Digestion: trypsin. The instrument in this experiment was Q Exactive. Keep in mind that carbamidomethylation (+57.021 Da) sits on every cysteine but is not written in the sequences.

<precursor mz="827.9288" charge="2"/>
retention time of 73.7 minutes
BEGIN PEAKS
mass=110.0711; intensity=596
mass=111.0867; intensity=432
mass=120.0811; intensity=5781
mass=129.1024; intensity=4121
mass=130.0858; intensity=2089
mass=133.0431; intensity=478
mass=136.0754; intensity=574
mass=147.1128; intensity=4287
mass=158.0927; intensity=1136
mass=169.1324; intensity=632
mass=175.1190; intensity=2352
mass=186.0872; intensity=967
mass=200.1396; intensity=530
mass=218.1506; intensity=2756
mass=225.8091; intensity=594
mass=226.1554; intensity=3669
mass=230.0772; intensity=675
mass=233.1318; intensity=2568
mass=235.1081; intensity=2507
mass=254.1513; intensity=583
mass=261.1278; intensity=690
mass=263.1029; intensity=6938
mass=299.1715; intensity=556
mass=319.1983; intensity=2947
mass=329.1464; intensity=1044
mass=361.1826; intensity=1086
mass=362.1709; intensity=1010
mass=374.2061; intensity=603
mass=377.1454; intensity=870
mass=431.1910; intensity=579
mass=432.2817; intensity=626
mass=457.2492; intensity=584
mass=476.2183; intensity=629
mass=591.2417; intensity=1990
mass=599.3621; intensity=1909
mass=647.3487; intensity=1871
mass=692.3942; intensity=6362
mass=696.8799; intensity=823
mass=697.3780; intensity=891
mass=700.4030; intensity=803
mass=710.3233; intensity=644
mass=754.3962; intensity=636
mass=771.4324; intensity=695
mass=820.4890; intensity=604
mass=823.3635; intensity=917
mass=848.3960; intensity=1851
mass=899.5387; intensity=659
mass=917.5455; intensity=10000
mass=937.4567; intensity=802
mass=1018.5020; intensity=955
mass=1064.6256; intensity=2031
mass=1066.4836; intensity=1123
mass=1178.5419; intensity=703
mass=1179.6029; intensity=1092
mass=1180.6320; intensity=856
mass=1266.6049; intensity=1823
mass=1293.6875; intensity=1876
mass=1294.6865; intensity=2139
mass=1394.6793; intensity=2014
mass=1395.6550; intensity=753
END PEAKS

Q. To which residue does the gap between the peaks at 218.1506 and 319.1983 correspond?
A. The interval measures 101.0477 and matches threonine (T), residue mass 101.0477.

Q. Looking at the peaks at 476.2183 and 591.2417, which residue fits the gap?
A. Difference 115.0234, in line with aspartate (D) (residue mass 115.0269).

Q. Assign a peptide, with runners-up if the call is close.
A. {"FDVNDFPKPYLTAK": "99%"}

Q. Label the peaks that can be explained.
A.
- F immonium, 120.08
- y(1)-18, 129.10
- y(1)-17, 130.09
- Y immonium, 136.08
- y(1), 147.11
- y(2)-18, 200.14
- y(2), 218.15
- int PK, 226.16
- int ND, 230.08
- a(2), 235.11
- b(2), 263.10
- y(3), 319.20
- int DVN, 329.15
- b(3), 362.17
- int PYL, 374.21
- int NDF, 377.15
- y(4), 432.28
- b(4), 476.22
- b(5), 591.24
- y(11)^2, 647.35
- y(6), 692.39
- y(12)^2, 696.88
- y(12)^2 M+1, 697.38
- int PKPYLT, 700.40
- y(13)^2, 754.40
- y(7), 820.49
- y(8)-18, 899.54
- y(8), 917.55
- y(9), 1064.63
- y(11), 1293.69
- y(11) M+1, 1294.69

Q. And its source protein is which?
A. Uncharacterized protein (LOC101258809, A0A3Q7FBG9), residues 99 to 112.